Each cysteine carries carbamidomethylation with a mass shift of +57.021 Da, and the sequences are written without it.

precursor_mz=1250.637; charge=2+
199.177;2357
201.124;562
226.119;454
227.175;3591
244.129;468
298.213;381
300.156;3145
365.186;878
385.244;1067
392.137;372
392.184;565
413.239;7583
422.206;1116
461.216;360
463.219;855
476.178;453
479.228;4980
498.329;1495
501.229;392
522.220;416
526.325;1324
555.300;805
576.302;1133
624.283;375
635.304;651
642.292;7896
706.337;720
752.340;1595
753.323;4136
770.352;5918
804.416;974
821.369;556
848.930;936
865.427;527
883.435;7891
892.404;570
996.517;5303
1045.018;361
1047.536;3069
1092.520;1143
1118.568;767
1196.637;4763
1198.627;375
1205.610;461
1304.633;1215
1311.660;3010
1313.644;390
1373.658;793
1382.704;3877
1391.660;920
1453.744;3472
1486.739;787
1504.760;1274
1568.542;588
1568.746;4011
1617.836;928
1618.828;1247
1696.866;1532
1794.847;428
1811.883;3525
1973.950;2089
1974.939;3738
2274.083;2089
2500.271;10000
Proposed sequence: IIADIYDKDAADSIIIQYGGSMK
Conf.: confident
Modifications: none | Chemical formula: C111H178N26O37S | Monoisotopic mass: 2499.2567 Da | Matched intensity: 91% | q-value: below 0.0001 | Precursor neutral mass: 2499.259 Da | Residues the ladder does not order: S21-K23
Interpreted peaks: a2 = 199.177, SI internal = 201.124, b2 = 227.175, DK internal = 244.129, b3 = 298.213, IAD internal = 300.156, y3 = 365.186, a4 = 385.244, DIY internal = 392.184, b4 = 413.239, y4 = 422.206, y5-18 = 461.216, ADIY internal = 463.219, y5 = 479.228, a5 = 498.329, YDKD internal = 522.220, b5 = 526.325, y6-18 = 624.283, y6 = 642.292, y7-18 = 752.340, y7-17 = 753.323, y7 = 770.352, b7 = 804.416, y16^2 = 848.930, y8-18 = 865.427, y8 = 883.435, y9 = 996.517, b9 = 1047.536, b10 = 1118.568, y11 = 1196.637, b12 = 1304.633, y12 = 1311.660, b13-18 = 1373.658, y13 = 1382.704, b13 = 1391.660, y14 = 1453.744, b14-18 = 1486.739, b14 = 1504.760, y15 = 1568.746, b15 = 1617.836, b15+i = 1618.828, y16 = 1696.866, y17-17 = 1794.847, y17 = 1811.883, y18 = 1974.939, y21 = 2274.083, precursor = 2500.271

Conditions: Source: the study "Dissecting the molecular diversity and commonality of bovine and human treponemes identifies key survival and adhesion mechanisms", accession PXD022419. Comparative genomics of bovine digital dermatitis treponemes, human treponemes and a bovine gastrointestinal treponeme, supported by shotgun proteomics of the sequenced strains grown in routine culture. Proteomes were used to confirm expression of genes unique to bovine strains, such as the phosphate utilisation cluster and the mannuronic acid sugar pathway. Recorded for this sample: organism: Treponema phagedenis; material: cell pellet. Proteins were subjected to digestion with trypsin. What were the spectra measured on? Q Exactive.